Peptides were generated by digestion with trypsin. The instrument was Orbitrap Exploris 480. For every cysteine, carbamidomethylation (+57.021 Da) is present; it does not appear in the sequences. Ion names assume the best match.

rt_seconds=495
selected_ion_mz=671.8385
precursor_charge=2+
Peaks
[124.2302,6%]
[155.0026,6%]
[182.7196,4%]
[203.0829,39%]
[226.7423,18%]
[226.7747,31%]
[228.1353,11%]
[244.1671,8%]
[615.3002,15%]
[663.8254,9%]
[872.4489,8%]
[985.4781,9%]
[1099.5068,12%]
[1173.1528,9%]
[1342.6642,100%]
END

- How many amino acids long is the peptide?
  11 residues long.

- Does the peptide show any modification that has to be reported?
  No modifications to list.

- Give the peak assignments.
  m/z 244.17: y2+
m/z 872.45: y7+
m/z 615.30: y10++
m/z 228.14: b2+
m/z 985.48: b8+
m/z 1099.51: b9+

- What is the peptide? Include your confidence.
  LNQDEQTRNPK
How sure: 0.99
Other contenders: nothing close

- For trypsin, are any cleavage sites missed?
  After R8; 1 in total.

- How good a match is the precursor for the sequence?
  The deviation from the calculated m/z of 671.8391 is -0.9 ppm.

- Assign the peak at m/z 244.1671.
  Peak m/z 244.1671 -> y2+: the last 2 residues (PK), charge 1+.